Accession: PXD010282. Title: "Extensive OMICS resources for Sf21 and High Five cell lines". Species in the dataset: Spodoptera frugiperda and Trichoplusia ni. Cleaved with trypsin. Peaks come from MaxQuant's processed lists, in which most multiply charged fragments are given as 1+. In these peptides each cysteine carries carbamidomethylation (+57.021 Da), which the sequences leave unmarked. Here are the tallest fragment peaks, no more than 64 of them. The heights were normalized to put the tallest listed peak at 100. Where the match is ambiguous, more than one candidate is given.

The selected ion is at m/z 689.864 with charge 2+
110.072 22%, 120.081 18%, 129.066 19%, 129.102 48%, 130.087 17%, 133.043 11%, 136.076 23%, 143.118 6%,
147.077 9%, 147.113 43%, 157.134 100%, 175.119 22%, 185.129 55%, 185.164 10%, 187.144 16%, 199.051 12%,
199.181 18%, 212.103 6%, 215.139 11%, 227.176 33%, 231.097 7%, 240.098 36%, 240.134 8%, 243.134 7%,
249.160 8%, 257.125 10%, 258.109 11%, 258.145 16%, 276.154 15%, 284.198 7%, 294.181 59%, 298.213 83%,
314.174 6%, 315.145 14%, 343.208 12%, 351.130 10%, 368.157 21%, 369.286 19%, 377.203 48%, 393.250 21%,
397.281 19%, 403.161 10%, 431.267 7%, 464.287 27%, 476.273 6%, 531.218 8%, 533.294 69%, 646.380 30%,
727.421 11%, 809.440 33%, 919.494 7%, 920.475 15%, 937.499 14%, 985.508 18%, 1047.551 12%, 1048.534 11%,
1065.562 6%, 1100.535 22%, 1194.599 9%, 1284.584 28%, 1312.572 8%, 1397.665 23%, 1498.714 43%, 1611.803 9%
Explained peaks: 147.113 -> y1 | 276.154 -> y2 | 377.203 -> y3 | 476.273 -> y4 | 533.294 -> y5 | 646.380 -> y6 | 809.440 -> y7 | 937.499 -> y8 | 1065.562 -> y9 | 1194.599 -> y10 | 185.129 -> b2 | 314.174 -> b3 | 129.102 -> y1-H2O | 130.087 -> y1-NH3 | 258.145 -> y2-H2O | 919.494 -> y8-H2O | 920.475 -> y8-NH3 | 1047.551 -> y9-H2O | 1048.534 -> y9-NH3 | 985.508 -> b9-NH3 | 157.134 -> a2 | 215.139 -> internal LE-CO | 231.097 -> internal TE | 240.098 -> internal EQ-H2O | 243.134 -> internal LE | 257.125 -> internal QQ | 258.109 -> internal EQ | 136.076 -> immonium Y
Sequence: ALEQQYIGVTEK
Probability correct: 0.99
Competing matches: none in contention
Mods: none
Chemical formula: C61H99N15O21
Share of listed intensity explained: 50%
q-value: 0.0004
Measured neutral mass: 1377.713 Da
Termini: one end was not made by the enzyme